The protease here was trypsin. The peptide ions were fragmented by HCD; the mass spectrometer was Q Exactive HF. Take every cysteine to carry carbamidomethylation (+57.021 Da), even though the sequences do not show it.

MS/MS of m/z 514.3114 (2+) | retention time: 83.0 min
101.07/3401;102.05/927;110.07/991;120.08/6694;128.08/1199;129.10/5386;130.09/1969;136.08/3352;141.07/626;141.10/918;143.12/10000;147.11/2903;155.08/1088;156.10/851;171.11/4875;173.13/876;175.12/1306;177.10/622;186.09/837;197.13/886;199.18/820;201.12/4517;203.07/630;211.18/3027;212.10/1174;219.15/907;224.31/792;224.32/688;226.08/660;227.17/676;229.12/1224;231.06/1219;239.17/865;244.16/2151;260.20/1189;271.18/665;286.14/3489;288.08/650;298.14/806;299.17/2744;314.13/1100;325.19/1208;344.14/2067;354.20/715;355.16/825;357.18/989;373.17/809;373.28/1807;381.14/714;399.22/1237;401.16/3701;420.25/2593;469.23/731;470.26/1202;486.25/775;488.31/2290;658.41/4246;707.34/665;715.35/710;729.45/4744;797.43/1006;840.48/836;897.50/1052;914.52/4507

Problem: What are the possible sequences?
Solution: LGQAGIDLLK, secure, 99%

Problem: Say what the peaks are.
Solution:
101.07	immonium Q
129.10	y1-H2O
130.09	y1-NH3
143.12	a2
147.11	y1
171.11	b2
260.20	y2
271.18	a3
286.14	int(GID)
299.17	b3
357.18	int(AGID)
373.28	y3
399.22	int(GIDL)
420.25	y8-H2O++
488.31	y4
658.41	y6
729.45	y7
840.48	y8-NH3
897.50	y9-NH3
914.52	y9

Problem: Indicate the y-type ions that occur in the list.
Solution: y1, y2, y3, y4, y6, y7 and y9.

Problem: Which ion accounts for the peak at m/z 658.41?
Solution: It is y6 at m/z 658.41: the last 6 residues (GIDLLK), charge 1+.

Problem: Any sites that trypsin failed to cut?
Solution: None were missed.